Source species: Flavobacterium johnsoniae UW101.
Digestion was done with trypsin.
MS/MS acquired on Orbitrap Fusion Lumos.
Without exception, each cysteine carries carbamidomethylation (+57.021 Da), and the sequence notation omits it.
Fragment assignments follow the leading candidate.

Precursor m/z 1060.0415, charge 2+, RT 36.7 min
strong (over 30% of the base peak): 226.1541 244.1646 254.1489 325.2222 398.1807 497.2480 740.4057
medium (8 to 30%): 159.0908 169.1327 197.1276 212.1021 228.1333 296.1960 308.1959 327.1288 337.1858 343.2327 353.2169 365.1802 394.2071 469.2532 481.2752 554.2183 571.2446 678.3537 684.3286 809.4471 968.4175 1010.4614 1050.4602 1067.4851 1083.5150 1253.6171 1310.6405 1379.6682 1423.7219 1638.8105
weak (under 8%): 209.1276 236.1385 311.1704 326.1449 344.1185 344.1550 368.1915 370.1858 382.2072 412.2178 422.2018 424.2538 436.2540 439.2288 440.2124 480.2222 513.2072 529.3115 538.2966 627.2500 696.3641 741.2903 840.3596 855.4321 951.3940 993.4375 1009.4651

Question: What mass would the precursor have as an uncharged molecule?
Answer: Result 2118.068 Da; calc: (m/z − 1.00728) × 2.

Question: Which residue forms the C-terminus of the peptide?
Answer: K = lysine.

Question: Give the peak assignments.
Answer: 244.1646 is y2+; 343.2327 is y3+; 529.3115 is y4+; 740.4057 is y6+; 855.4321 is y7+; 1083.5150 is y9+; 1253.6171 is y11+; 1310.6405 is y12+; 1423.7219 is y13+; 1638.8105 is y16+; 254.1489 is b3+; 353.2169 is b4+; 481.2752 is b5+; 538.2966 is b6+; 696.3641 is b8+; 809.4471 is b9+; 325.2222 is y3-H2O+; 236.1385 is b3-H2O+; 678.3537 is b8-H2O+; 226.1541 is a3+; 169.1327 is internal PV-CO; 197.1276 is internal PV; 212.1021 is internal PN; 228.1333 is internal VQ; 296.1960 is internal PVV; 327.1288 is internal NDP; 344.1185 is internal NND; 344.1550 is internal QGSA; 398.1807 is internal PNW; 424.2538 is internal PVVQ; 497.2480 is internal PNWV; 513.2072 is internal DPNW; 159.0908 is imm(W)

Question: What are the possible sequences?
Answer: GPVVQGSALGGLNNDPNWVPK [firm]

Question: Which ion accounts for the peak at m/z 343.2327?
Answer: Identity of m/z 343.2327: y3+ - the last 3 residues (VPK), charge 1+.